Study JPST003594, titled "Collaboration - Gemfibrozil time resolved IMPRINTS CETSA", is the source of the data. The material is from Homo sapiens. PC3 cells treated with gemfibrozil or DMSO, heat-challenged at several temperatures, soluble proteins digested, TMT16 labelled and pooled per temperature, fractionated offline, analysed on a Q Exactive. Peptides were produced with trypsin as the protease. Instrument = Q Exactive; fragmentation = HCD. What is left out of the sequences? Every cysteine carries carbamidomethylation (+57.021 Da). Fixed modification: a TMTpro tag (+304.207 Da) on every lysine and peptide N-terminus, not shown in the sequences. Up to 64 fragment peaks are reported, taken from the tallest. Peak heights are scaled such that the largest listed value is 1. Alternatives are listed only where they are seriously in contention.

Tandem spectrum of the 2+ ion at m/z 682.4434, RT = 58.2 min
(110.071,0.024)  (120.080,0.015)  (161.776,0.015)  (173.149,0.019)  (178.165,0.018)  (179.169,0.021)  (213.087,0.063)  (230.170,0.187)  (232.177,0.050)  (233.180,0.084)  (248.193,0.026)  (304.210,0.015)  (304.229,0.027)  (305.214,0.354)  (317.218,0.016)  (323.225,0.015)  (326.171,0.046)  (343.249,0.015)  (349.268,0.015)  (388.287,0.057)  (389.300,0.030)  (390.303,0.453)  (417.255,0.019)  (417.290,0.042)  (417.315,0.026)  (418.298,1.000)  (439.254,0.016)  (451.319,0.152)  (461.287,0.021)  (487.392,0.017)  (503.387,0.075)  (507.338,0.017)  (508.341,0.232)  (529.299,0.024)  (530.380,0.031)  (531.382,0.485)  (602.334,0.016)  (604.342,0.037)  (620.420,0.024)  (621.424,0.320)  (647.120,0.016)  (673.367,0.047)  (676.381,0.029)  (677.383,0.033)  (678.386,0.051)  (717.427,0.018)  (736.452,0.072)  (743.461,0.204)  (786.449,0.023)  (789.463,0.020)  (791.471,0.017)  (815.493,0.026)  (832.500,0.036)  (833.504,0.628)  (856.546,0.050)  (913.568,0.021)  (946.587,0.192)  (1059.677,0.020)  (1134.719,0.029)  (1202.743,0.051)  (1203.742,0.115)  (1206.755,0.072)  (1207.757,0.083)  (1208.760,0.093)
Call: ILPDLGK (high, 99%)
PTMs: only the fixed ones | Molecular formula: C51[13C]14H112N10[15N]4O16 | Precursor error: -0.7 ppm | Bond coverage: 6 of 6 | Protein's organism: Bos taurus | Stretches of unproven order: none
Labelled peaks:
418.30,b1
833.50,y5
531.38,b2
390.30,a1
305.21,cleaved tag
621.42,y3
508.34,y2
743.46,b4
946.59,y6
451.32,y1
503.39,a2
736.45,y4
213.09,int PD
856.55,b5
326.17,int LPD
815.49,y5-H2O
913.57,b6
417.26,y5++
439.25,int LPDL